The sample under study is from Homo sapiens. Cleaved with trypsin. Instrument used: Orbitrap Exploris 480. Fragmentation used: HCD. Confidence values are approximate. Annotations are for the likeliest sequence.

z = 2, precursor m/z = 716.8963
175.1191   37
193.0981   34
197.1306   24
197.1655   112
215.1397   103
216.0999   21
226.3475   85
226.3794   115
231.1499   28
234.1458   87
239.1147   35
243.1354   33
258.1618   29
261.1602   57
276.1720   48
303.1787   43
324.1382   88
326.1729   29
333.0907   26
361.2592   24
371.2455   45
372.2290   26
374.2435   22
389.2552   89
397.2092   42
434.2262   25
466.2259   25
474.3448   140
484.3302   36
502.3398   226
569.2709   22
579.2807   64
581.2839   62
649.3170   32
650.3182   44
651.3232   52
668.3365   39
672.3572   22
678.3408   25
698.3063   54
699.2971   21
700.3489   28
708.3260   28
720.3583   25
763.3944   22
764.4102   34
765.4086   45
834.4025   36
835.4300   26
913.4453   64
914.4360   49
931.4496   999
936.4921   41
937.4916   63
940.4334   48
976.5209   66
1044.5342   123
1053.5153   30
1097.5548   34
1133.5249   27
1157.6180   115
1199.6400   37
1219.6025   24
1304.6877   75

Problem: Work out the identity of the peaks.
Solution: 216.0999 SQ internal | 234.1458 y2 | 258.1618 b2-H2O | 261.1602 FL internal | 276.1720 b2 | 361.2592 a3 | 371.2455 b3-H2O | 372.2290 b3-NH3 | 374.2435 FLI internal | 389.2552 b3 | 434.2262 y4 | 466.2259 y9²⁺ | 474.3448 a4 | 484.3302 b4-H2O | 502.3398 b4 | 569.2709 PNASQA internal | 649.3170 y6 | 720.3583 y7 | 834.4025 y8 | 913.4453 y9-H2O | 931.4496 y9 | 1044.5342 y10 | 1157.6180 y11 | 1199.6400 b11 | 1304.6877 y12

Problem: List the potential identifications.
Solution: KFLIPNASQAESK
Chance of being right: 0.99
Runners-up: none close

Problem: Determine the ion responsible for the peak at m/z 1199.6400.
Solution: The peak at m/z 1199.6400 is b11: the first 11 residues (KFLIPNASQAE), charge 1+.

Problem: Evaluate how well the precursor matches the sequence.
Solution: Error +4.1 ppm vs. calculated m/z 716.8934.

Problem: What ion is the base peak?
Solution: It is y9 at m/z 931.4496: the last 9 residues (PNASQAESK), charge 1+.